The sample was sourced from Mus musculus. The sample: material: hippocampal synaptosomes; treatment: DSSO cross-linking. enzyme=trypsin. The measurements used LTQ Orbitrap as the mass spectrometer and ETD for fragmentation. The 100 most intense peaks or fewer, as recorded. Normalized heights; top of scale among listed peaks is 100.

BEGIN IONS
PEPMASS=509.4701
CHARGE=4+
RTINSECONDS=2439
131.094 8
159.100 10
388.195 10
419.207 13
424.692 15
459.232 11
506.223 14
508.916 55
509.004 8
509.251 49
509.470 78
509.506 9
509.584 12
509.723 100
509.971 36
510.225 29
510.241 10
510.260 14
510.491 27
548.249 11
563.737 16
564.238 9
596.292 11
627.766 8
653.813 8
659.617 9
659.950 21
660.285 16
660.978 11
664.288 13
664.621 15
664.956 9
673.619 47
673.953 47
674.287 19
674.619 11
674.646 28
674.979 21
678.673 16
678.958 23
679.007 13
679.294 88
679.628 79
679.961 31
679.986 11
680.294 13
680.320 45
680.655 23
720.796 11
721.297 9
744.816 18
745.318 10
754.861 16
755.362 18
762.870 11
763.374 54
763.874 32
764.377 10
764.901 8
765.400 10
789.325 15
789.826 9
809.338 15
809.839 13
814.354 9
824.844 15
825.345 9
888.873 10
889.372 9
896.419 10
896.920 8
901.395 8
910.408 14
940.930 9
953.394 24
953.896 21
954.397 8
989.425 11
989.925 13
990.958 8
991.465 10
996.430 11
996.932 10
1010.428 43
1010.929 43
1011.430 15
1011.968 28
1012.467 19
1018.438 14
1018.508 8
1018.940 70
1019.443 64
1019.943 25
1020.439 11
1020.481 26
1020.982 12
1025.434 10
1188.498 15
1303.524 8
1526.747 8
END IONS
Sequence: QC[+57.0215]IEAYQDYDHHAQEK
Posterior probability: 0.99
Mods: carbamidomethylation on C2
Precursor error: -1.2 ppm
Explained intensity: 31%
Cleavages seen: 12 of 15
Organism: Mus musculus
Residues the ladder does not order: Q1-I3, A5-Y6
Fragment matches: [(131.09, "z1"), (388.20, "z3"), (459.23, "z4"), (596.29, "z5"), (424.69, "z7 2+"), (506.22, "z8 2+"), (563.74, "z9 2+"), (627.77, "z10 2+"), (744.82, "z12 2+"), (809.34, "z13 2+"), (419.21, "c3"), (548.25, "c4"), (910.41, "c7"), (1025.43, "c8"), (1188.50, "c9"), (1303.52, "c10"), (720.80, "c11 2+"), (789.33, "c12 2+"), (824.84, "c13 2+"), (888.87, "c14 2+"), (953.39, "c15 2+"), (509.47, "p 4+"), (678.96, "p 3+"), (509.72, "p 4+ M+1"), (509.97, "p 4+ M+2"), (510.23, "p 4+ M+3"), (564.24, "z9 2+ M+1"), (721.30, "c11 2+ M+1"), (745.32, "z12 2+ M+1"), (789.83, "c12 2+ M+1"), (809.84, "z13 2+ M+1"), (825.35, "c13 2+ M+1"), (889.37, "c14 2+ M+1"), (953.90, "c15 2+ M+1"), (954.40, "c15 2+ M+2")]